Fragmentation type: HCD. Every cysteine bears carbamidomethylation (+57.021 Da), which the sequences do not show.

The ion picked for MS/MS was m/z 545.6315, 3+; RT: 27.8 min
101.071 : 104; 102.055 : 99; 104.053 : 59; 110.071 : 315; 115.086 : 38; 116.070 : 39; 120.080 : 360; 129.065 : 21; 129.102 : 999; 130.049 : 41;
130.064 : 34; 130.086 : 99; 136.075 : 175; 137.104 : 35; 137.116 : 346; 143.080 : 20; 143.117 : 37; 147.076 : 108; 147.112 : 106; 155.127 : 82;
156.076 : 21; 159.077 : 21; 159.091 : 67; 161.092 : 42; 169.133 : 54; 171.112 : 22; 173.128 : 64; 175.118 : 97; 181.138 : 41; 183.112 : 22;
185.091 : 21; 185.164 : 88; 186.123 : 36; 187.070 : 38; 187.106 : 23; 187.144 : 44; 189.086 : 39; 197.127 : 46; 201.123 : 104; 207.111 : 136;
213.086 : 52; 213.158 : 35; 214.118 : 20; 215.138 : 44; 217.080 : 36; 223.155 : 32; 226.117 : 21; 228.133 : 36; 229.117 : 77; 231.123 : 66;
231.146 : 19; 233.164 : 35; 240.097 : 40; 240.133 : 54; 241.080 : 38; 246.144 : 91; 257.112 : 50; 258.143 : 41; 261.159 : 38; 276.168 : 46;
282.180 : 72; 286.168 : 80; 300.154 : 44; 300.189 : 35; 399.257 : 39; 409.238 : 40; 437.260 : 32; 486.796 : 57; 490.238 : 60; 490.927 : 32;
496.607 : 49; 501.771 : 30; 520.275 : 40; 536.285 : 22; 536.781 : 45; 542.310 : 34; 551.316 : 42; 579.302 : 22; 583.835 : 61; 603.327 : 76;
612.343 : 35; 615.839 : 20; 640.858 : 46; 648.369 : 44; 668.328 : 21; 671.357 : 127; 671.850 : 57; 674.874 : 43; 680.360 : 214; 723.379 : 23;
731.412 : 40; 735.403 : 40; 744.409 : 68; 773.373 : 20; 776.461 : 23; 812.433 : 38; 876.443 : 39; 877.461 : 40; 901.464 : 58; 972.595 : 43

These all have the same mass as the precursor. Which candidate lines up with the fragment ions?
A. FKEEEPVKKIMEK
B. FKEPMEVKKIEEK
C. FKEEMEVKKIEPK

A, peptide FKEEEPVKKIMEK. In terms of matched b and y ions, the counts are 11 for A, 5 for B and 7 for C.

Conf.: 0.99
Peak labels:
102.055: imm(E)
104.053: imm(M)
120.080: imm(F)
129.102: y1-H2O
130.086: y1-NH3
147.112: y1
258.143: y2-H2O
276.168: b2
486.796: y8++
496.607: y12+++
520.275: y4
542.310: y9-H2O++
551.316: y9++
615.839: y10++
648.369: y5
671.357: b11-H2O++
671.850: b11-NH3++
680.360: b11++
735.403: y12-H2O++
744.409: y12++
776.461: y6
972.595: y8